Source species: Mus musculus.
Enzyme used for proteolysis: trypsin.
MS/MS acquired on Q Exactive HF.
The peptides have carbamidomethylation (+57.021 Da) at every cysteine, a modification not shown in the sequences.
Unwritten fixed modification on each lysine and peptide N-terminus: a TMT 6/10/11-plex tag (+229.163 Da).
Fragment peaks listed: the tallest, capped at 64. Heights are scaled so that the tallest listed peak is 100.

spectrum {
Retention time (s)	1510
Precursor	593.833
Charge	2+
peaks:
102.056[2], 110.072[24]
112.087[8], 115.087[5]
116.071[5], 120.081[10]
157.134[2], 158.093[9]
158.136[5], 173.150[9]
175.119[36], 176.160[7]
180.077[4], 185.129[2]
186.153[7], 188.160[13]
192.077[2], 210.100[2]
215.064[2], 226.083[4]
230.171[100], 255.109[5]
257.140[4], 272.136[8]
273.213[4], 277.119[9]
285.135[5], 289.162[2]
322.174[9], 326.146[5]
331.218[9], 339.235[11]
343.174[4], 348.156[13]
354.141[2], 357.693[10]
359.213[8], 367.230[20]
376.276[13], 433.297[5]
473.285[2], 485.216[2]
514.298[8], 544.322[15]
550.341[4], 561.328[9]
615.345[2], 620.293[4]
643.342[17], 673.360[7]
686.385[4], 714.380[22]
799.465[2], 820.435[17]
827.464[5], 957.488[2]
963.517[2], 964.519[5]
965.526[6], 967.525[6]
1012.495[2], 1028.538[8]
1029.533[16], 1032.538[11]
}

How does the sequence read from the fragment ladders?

The precursor appears at m/z 593.833 with charge 2+; its neutral mass is 1185.651 Da.

The y series is read from the C-terminus and starts from water plus a proton (19.018):
y1 175.119: +156.101 = R
y2 289.162: +114.043 = N
y4 473.285: +184.123 = a gap that may be A + L/I (this step gives no order)
y5 544.322: +71.037 = A
y6 673.360: +129.038 = E
y7 820.435: +147.075 = F
Between the last y ion and the whole peptide (MH+): 366.22 = H with the terminal +229.16

From the N-terminus, the b series, with one proton (1.007) as its origin:
b1 367.230: +366.223 = H with the terminal +229.16
b2 514.298: +147.068 = F
b3 643.342: +129.044 = E
b4 714.380: +71.038 = A
b5 827.464: +113.084 = L/I
Beyond the last b ion, up to the whole peptide (MH+, less water): 341.18 = a gap, left open

Given the precursor mass, the b ion at 827.464 and the y ion at 289.162 break bonds that are 71.04 apart: A

HFEALANR is the matched peptide, and its calculated mass is 1185.646 Da. The ladders do not distinguish L from I.

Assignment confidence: 0.99
What each peak is: 175.119 (y1 +R) | 289.162 (y2 +N) | 473.285 (y4 +LA) | 544.322 (y5 +A) | 673.360 (y6 +E) | 820.435 (y7 +F) | 367.230 (b1 +H) | 514.298 (b2 +F) | 643.342 (b3 +E) | 714.380 (b4 +A) | 357.693 (b4^2+) | 827.464 (b5 +L) | 158.093 (y1-NH3) | 272.136 (y2-NH3) | 343.174 (y3-NH3) | 339.235 (a1) | 615.345 (a3) | 686.385 (a4) | 799.465 (a5) | 348.156 (int FEA) | 102.056 (imm. E) | 110.072 (imm. H) | 112.087 (imm. R-NH3) | 120.081 (imm. F) | 230.171 (intact tag)